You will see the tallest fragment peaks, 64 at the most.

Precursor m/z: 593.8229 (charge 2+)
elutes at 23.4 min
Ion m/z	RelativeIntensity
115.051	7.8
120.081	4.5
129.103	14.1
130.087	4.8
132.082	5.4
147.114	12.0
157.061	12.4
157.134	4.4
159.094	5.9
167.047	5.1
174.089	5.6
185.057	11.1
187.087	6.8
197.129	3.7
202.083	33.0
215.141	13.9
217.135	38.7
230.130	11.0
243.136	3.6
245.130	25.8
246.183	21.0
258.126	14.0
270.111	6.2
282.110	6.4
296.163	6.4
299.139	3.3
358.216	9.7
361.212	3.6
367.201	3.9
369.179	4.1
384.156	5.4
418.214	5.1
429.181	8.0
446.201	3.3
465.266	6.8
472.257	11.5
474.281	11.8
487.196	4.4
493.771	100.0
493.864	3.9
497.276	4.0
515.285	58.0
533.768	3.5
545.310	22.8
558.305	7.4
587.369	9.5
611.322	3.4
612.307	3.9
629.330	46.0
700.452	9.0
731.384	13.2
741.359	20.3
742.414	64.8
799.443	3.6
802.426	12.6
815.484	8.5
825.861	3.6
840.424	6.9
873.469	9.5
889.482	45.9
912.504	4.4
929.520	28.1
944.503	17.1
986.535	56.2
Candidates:
1. AWNDLLGRGGK [probable, 90%]
Modified residues: none
Molecular formula: C52H83N17O15
Mass error: +4.9 ppm
Intensity explained: 16%
Measured neutral mass: 1185.631 Da
Order not shown by the fragments: G7-G10
Explained peaks:
147.114	y1 +K
474.281	y5
587.369	y6 +L
700.452	y7 +L
815.484	y8 +D
929.520	y9 +N
465.266	y9 2+
558.305	y10 2+ +W
258.126	b2 +AW
487.196	b4 +ND
129.103	y1-H2O
130.087	y1-NH3
912.504	y9-NH3
230.130	a2
159.094	W immonium

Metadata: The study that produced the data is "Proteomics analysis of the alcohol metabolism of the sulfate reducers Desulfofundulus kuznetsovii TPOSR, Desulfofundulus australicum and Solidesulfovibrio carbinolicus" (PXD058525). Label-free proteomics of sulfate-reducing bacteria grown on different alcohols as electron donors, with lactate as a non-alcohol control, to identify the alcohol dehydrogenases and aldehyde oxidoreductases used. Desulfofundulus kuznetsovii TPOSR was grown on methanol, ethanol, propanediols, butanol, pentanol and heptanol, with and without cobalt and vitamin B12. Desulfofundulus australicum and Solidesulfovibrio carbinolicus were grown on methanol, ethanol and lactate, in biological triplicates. Recorded for this sample: material: cells; genotype: wild type; treatment: electron donor: ethanol; dose: 20 mM; medium: sulfate basal medium with cobalt and vitamin B12; time: mid-exponential phase. Digestion was done with trypsin. Acquisition: HCD on Orbitrap Exploris 480.